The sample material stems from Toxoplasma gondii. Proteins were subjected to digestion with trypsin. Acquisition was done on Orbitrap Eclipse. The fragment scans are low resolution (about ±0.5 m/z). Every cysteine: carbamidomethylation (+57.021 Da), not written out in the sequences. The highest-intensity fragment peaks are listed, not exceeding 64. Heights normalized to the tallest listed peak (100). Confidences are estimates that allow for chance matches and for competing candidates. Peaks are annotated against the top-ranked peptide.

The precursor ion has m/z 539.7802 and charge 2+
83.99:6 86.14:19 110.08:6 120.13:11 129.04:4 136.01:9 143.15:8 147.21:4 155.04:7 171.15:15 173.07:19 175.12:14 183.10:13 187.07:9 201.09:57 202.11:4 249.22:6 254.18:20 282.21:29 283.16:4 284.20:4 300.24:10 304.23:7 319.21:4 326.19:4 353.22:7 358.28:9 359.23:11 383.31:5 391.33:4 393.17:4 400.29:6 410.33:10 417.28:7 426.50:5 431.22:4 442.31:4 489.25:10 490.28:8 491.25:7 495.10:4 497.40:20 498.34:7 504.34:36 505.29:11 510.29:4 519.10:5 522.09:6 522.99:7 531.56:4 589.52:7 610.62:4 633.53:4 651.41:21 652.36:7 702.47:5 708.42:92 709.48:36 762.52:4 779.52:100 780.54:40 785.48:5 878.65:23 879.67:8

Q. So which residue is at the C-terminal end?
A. R, arginine.

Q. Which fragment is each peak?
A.
mz,ion
175.12,y1 +R
304.23,y2 +E
417.28,y3 +I
504.34,y4 +S
651.41,y5 +F
326.19,y5^2
708.42,y6 +G
779.52,y7 +A
878.65,y8 +V
201.09,b2 +EA
300.24,b3 +V
762.52,y7-NH3
183.10,b2-H2O
282.21,b3-H2O
353.22,b4-H2O
410.33,b5-H2O
173.07,a2
86.14,Imm-L/I
120.13,Imm-F
505.29,y4+i
652.36,y5+i
709.48,y6+i
780.54,y7+i
879.67,y8+i

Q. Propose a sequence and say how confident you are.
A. EAVAGFSIER
Assignment confidence: very strong, 99%

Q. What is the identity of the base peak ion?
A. m/z 779.52 is labelled y7, which refers to the last 7 residues (AGFSIER), charge 1+.

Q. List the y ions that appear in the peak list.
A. y1, y2, y3, y4, y5, y6, y7 and y8.